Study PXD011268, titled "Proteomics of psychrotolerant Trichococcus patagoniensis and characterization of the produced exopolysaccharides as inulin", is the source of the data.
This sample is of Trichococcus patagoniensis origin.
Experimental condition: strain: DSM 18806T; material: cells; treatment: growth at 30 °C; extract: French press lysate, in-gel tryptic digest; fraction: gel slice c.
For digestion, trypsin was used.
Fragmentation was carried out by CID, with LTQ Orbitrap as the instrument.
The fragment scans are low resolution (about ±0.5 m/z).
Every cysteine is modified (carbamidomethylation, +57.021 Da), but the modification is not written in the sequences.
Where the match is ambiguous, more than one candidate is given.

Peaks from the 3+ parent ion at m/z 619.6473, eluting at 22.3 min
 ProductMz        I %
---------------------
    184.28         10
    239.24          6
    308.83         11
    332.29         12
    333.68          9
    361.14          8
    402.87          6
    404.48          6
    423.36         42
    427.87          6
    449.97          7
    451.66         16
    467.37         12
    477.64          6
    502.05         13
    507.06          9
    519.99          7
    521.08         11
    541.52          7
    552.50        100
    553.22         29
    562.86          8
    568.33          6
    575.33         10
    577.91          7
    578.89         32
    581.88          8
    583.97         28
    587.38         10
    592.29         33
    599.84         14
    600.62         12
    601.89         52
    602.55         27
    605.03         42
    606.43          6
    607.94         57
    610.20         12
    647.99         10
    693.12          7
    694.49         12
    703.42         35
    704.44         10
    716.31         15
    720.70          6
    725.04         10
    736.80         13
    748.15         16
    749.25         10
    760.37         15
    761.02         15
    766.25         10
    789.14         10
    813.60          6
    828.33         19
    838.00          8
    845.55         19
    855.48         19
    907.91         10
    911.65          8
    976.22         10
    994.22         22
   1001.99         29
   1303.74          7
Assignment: NSHICLLSSPGVDSSRK (confidence 99%)
Molecular formula: C76H129N25O27S | Share of listed intensity explained: 23% | Bonds covered: 8 of 16 | Source protein: Glycosyl transferase family 1 (C8U37_10243, A0A2T5IQ76) | Location: 226-242 | Order taken from the database: S2-H3, C5-S9, S14-K17
What each peak is:
239.24 → y4++
423.36 → y8++
507.06 → b9++ or y14+++
581.88 → y16+++
583.97 → b11++
592.29 → y5
694.49 → y13-H2O++
703.42 → y13++
748.15 → y7
760.37 → y14++
828.33 → y15++ or y8-NH3
845.55 → y8